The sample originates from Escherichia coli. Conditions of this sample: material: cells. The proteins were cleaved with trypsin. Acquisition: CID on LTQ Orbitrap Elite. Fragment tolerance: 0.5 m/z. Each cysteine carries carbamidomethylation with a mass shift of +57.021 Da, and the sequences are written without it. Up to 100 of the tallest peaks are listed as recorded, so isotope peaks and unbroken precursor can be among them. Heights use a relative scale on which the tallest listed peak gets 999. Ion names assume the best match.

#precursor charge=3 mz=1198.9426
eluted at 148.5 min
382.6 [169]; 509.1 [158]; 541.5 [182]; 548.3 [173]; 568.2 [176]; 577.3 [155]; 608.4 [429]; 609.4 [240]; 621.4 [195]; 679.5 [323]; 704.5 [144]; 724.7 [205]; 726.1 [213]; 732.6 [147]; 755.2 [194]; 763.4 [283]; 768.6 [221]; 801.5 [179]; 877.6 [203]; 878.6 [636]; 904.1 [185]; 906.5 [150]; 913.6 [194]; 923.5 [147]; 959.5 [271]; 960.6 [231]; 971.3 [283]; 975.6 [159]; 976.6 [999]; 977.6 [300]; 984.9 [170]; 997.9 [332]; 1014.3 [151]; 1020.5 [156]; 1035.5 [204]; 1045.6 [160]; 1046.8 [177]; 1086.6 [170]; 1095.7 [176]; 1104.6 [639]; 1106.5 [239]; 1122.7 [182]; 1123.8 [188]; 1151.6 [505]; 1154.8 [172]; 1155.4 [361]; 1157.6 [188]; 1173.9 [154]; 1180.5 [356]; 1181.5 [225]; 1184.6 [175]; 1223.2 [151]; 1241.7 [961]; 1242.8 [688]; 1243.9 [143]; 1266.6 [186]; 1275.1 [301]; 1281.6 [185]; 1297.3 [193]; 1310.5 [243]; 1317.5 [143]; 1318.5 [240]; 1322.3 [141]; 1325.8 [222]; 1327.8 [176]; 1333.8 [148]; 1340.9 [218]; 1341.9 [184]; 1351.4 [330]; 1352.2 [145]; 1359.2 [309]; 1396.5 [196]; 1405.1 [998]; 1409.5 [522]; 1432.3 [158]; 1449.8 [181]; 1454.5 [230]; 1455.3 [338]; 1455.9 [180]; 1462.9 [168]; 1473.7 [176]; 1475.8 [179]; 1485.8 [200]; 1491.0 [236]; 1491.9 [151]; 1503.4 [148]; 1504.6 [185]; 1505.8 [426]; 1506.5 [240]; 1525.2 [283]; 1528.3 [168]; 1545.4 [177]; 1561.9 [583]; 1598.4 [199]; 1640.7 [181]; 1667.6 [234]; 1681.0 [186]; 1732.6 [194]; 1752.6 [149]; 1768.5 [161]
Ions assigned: [(568.2, "b6-H2O"), (608.4, "y6"), (621.4, "y12 2+"), (679.5, "y7"), (877.6, "y9"), (959.5, "y10-NH3"), (976.6, "y10"), (977.6, "y10 isotope"), (1086.6, "b11-NH3 or y11-H2O"), (1104.6, "y11"), (1122.7, "y21 2+"), (1241.7, "y12"), (1242.8, "y12 isotope"), (1297.3, "y24 2+"), (1310.5, "b24 2+"), (1340.9, "y13"), (1341.9, "y13 isotope"), (1405.1, "y26 2+"), (1409.5, "b26 2+"), (1561.9, "y29 2+"), (1640.7, "y31 2+")]
Peptide candidates:
1) DAQSALTVSETTFGRDFN[+0.9840]EALVHQVVVAYAAGAR [likely, 70%]
Precursor neutral mass: 3593.806 Da